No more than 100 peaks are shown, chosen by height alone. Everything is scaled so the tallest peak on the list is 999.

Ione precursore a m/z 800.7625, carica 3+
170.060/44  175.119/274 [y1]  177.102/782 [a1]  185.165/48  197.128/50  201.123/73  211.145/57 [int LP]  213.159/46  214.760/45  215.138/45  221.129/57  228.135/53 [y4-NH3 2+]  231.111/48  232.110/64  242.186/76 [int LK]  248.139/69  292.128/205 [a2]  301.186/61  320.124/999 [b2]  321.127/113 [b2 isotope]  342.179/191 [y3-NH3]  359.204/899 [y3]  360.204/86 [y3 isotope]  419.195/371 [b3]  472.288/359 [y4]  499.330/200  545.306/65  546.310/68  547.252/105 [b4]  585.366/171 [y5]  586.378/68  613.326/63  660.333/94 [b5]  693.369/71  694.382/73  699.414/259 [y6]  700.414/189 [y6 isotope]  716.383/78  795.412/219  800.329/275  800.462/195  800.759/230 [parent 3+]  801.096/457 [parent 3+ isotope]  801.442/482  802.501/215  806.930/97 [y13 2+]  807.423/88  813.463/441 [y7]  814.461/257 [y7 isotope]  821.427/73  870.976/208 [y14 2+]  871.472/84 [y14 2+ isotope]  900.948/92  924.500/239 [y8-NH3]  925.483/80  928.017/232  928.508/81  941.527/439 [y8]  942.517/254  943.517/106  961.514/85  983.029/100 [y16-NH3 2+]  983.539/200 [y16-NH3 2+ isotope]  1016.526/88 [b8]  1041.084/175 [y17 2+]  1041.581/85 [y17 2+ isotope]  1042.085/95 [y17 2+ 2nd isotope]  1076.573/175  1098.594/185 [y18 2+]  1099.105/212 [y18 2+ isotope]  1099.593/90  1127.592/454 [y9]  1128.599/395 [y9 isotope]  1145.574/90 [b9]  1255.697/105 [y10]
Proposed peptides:
* [Carbamidomethyl]-FDVQLKDLEKWQNNLLPSR (0.90)
Modifications: carbamidomethylation on the N-terminus | Formula: C108H170N30O32 | Monoisotopic mass: 2399.2597 Da | Error: +2.5 ppm | Explained intensity: 71% | Cleavages seen: 16 of 18 | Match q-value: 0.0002 | Protein: Small ribosomal subunit protein uS8 (RPS15A, P62244) | Residues: 79-97 | Neutral mass: 2399.266 Da | Residues the ladder does not order: D7-L8, P17-S18

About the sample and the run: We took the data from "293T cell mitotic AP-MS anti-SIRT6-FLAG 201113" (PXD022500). The sample analysed here came from Homo sapiens. Proteins were subjected to digestion with trypsin. The fragmentation method was HCD, and the measurements were made on Q Exactive HF.